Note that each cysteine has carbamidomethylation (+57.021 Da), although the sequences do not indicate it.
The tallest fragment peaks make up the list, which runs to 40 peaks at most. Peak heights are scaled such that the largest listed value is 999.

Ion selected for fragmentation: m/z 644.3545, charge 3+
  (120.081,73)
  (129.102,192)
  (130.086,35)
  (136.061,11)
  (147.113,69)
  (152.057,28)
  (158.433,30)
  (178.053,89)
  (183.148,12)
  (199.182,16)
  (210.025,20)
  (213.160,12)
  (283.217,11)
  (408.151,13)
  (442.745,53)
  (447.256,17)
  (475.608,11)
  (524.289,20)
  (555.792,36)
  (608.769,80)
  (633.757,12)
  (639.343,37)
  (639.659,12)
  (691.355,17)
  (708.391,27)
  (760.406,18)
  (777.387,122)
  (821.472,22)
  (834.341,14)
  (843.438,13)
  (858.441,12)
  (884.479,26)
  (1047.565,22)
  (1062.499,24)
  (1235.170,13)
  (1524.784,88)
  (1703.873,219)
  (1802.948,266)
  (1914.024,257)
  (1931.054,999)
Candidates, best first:
  KVEERELPELTAEFIK [very likely, 90%]
Modifications: none
Elemental formula: C87H143N21O28
Calculated monoisotopic mass: 1930.0411 Da
Mass error: +0.3 ppm
Matched intensity: 71%
Backbone bonds with an ion: 7 of 15
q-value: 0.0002
Protein match: Trigger factor (tig, P0A851)
Stretches of unproven order: E3-L7, P8-E9, T11-E13, F14-I15
Annotation: y1 = 147.113; y6 = 708.391; y7 = 821.472; y9 = 1047.565; y9^2+ = 524.289; y14 = 1703.873; y15 = 1802.948; b7 = 884.479; b7^2+ = 442.745; b9^2+ = 555.792; b13 = 1524.784; y1-H2O = 129.102; y1-NH3 = 130.086; y6-NH3 = 691.355; y14-H2O^2+ = 843.438; precursor = 1931.054; imm(F) = 120.081

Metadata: Sample origin: Escherichia coli. Recorded for this sample: strain: chi1488 (minicell-producing); material: minicells (cell poles); extract: anti-GFP pull-down of MS2-GFP-bound RNA, on-bead tryptic digest. Cleavage enzyme: trypsin. The mass spectrometer was Q Exactive Plus. The peak lists were processed by MaxQuant, which moves fragments of known charge to their 1+ m/z.